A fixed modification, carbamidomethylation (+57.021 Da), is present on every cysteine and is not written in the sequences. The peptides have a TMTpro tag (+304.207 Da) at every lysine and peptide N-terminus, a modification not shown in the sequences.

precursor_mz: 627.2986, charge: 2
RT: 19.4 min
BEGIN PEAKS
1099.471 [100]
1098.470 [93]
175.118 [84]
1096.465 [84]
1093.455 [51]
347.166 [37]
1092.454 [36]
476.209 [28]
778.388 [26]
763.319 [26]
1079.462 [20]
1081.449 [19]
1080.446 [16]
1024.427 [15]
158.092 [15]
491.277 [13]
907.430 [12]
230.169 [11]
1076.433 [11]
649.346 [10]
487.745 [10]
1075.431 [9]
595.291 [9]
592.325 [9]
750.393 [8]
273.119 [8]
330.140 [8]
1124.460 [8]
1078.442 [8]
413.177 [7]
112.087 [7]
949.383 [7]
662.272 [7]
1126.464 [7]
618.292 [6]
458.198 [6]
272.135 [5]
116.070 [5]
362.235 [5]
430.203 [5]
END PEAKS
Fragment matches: 175.118 is y1 | 347.166 is y3 | 476.209 is y4 | 662.272 is y6 | 763.319 is y7 | 362.235 is b1 | 491.277 is b2 | 592.325 is b3 | 649.346 is b4 | 778.388 is b5 | 907.430 is b6 | 158.092 is y1-NH3 | 272.135 is y2-H2O | 273.119 is y2-NH3 | 330.140 is y3-NH3 | 458.198 is y4-H2O | 750.393 is a5 | 618.292 is parent-H2O²⁺ | 112.087 is Imm-R-NH3
Best match: GETGEQ[Deamidated]GDR
Match confidence: 99%
Modifications: deamidation on Q6 | Monoisotopic mass: 1252.5856 Da | Error: -2.4 ppm | Intensity explained: 38% | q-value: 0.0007 | Protein: Collagen alpha-1(I) chain (COL1A1, P02452) | Protein positions: 1097-1105 | Residues the ladder does not order: G7-D8

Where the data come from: This sample is of Homo sapiens origin. The protein sample was treated with trypsin for digestion. Fragmentation by HCD; spectra measured on Orbitrap Exploris 480.